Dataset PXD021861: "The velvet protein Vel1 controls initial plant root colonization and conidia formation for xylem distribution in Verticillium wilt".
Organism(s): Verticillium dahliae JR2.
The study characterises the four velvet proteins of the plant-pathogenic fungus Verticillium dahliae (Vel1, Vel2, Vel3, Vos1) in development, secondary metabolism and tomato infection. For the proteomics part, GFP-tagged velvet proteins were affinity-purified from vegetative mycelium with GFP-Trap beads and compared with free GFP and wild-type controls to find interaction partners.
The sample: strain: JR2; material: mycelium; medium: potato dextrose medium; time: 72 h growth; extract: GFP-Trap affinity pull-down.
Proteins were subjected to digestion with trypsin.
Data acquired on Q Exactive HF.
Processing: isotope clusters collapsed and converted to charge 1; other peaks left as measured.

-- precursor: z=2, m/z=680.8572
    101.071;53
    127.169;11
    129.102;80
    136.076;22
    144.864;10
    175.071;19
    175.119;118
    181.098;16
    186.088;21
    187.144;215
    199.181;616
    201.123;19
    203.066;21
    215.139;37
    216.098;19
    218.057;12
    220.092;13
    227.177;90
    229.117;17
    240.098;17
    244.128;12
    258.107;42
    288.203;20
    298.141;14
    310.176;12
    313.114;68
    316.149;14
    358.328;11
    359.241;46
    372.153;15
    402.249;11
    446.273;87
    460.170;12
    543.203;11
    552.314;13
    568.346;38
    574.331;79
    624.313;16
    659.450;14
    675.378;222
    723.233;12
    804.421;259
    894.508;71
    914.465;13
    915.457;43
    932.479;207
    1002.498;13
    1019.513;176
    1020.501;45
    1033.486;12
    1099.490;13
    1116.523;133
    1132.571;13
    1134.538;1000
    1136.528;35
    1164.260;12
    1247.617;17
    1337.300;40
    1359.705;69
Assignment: LIN(+0.98)SQETQSAIR
Assignment confidence: 99%
PTMs: deamidation on N3
Molecular formula: C56H97N17O22
Share of listed intensity explained: 77%
Backbone bonds with an ion: 11 of 11
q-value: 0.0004
Residues the ladder does not order: none
Annotation: 101.071 -> Imm-Q; 175.071 -> internal N(+0.98)S-CO; 175.119 -> y1; 199.181 -> a2; 201.123 -> internal IN(+0.98)-CO; 203.066 -> internal N(+0.98)S; 216.098 -> internal SQ; 227.177 -> b2; 229.117 -> internal IN(+0.98); 240.098 -> internal QE-H2O; 258.107 -> internal QE; 288.203 -> y2; 298.141 -> internal IN(+0.98)S-H2O; 316.149 -> internal IN(+0.98)S; 359.241 -> y3; 446.273 -> y4; 460.170 -> internal N(+0.98)SQE; 574.331 -> y5; 624.313 -> y11^2+; 675.378 -> y6; 804.421 -> y7; 914.465 -> y8-H2O; 932.479 -> y8; 1019.513 -> y9; 1116.523 -> y10-H2O; 1134.538 -> y10; 1247.617 -> y11